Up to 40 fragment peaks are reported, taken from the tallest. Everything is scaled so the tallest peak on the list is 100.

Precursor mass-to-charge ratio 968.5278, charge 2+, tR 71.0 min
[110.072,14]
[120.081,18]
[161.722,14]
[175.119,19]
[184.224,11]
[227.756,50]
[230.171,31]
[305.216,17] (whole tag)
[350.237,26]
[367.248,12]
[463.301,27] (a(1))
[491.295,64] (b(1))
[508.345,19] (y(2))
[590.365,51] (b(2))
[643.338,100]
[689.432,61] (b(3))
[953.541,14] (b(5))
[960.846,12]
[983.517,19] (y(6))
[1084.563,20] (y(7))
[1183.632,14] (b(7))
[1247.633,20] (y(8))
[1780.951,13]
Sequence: [TMTpro]-WVVYTTEMNGK[TMTpro]
Est. probability: 0.99
Mods: a TMTpro tag on the N-terminus and a TMTpro tag on K11
Theoretical neutral mass: 1935.0421 Da
Mass error: -0.6 ppm
Intensity explained: 51%
Backbone bonds with an ion: 7 of 10
From protein: NADH dehydrogenase [ubiquinone] 1 alpha subcomplex subunit 12 (NDUFA12, Q9UI09)
Location: 61-71
Taxon: Homo sapiens
Precursor neutral mass: 1935.041 Da
Order not shown by the fragments: T6-E7, M8-N9, G10-K11

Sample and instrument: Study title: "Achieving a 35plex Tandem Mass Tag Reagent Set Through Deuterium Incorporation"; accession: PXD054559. Taxon: Homo sapiens. Sample conditions: material: cells. Proteolysis was carried out with trypsin. Fragmentation | HCD.